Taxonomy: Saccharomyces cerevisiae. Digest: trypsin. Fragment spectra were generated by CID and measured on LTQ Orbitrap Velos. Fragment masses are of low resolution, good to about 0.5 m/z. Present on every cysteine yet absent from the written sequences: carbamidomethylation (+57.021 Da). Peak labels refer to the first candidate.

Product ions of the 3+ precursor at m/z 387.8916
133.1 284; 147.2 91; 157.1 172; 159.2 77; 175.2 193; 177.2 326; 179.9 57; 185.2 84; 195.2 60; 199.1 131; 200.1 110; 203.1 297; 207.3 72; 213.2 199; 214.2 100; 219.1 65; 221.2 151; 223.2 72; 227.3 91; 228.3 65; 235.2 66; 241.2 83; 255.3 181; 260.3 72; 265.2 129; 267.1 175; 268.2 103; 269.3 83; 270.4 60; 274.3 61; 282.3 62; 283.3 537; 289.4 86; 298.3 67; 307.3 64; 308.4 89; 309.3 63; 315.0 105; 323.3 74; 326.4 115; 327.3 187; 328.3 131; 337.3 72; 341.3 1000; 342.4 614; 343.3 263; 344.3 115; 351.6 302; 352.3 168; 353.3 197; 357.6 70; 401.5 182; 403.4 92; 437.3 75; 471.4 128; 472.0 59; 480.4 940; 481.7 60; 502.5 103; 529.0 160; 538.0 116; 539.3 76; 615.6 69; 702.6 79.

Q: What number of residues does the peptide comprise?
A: Peptide length = 11 residues.

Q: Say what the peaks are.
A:
403.4 → y3
502.5 → y4
615.6 → y5
308.4 → y5^2
702.6 → y6
351.6 → y6^2
401.5 → y7^2
480.4 → y9^2
538.0 → y10^2
203.1 → b2
274.3 → b6^2
175.2 → a2

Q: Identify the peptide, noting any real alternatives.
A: SDSAVSIVHLK[Label:13C(6)]
ID confidence: 99%

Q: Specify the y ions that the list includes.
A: y3, y4, y5, y6, y7, y9 and y10.